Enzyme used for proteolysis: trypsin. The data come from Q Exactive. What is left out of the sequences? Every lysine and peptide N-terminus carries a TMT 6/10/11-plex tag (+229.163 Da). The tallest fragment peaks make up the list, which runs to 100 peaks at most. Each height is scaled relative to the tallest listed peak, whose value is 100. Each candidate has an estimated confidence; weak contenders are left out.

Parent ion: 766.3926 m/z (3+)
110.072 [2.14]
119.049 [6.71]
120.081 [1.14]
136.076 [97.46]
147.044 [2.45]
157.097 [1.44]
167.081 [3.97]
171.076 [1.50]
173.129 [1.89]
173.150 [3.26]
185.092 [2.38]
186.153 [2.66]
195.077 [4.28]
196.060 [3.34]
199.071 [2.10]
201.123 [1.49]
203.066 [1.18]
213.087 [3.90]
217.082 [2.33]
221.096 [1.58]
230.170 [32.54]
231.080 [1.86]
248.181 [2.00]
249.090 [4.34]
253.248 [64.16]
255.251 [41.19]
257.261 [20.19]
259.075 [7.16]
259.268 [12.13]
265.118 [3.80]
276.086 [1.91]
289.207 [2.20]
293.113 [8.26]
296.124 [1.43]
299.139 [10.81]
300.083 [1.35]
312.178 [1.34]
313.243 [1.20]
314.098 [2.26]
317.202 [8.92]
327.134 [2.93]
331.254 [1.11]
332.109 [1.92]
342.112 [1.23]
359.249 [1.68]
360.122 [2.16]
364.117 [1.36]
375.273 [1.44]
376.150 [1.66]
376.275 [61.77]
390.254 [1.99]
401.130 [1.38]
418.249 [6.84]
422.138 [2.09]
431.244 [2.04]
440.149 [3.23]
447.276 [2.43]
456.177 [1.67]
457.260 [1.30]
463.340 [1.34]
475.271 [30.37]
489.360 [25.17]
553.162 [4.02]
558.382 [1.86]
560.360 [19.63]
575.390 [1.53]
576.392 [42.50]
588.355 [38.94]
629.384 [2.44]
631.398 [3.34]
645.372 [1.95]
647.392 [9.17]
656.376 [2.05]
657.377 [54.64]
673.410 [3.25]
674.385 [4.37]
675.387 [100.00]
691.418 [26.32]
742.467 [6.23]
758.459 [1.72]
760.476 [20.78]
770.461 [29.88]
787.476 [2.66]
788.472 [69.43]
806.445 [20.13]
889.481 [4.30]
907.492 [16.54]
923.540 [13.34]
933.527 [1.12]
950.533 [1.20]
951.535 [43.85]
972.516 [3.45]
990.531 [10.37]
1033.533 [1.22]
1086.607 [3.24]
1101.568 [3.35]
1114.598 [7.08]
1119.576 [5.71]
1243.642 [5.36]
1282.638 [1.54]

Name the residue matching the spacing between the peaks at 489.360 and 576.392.
The spacing comes out at 87.032. That corresponds to serine (S), residue mass 87.032.

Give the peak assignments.
y1 +K 376.275 | y2 +L 489.360 | y3 +S 576.392 | y4 +D 691.418 | y5 +D 806.445 | y6 +T 907.492 | b1 +S 317.202 | b2 +T 418.249 | b3 +G 475.271 | b4 +I 588.355 | b5 +S 675.387 | b6 +L 788.472 | b7 +Y 951.535 | b8 +Y 1114.598 | b9 +E 1243.642 | y1-NH3 359.249 | y3-H2O 558.382 | y4-H2O 673.410 | y4-NH3 674.385 | y6-H2O 889.481 | y7-CH4SO 990.531 | y8-CH4SO 1119.576 | y9-CH4SO 1282.638 | b3-H2O 457.260 | b5-H2O 657.377 | b6-H2O 770.461 | b7-H2O 933.527 | a1 289.207 | a2 390.254 | a3 447.276 | a4 560.360 | a5 647.392 | a6 760.476 | a7 923.540 | a8 1086.607 | internal IS-CO 173.129 | internal TD-H2O 199.071 | internal IS 201.123 | internal DS 203.066 | internal TD 217.082 | internal M[Oxidation]T-CO 221.096 | internal M[Oxidation]T-H2O 231.080 | internal M[Oxidation]T 249.090 | internal YE-CO 265.118 | internal YE 293.113 | internal YY-CO 299.139 | internal TDD-H2O 314.098 | internal YY 327.134 | internal TDD 332.109 | internal M[Oxidation]TD 364.117 | internal YEM[Oxidation]-H2O 422.138 | internal YEM[Oxidation] 440.149 | internal YYE 456.177 | imm(Y) 136.076 | cleaved tag 230.170

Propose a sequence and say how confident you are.
1) STGISLYYEM[Oxidation]TDDSLK - 99%

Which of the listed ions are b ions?
b1, b2, b3, b4, b5, b6, b7, b8 and b9.

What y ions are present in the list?
y1, y2, y3, y4, y5 and y6.

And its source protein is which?
Pre-tRNA nuclear export protein (KIW84_010203, A0A9D5BB72, Pisum sativum), residues 131 to 146 (shared; other genes: 1).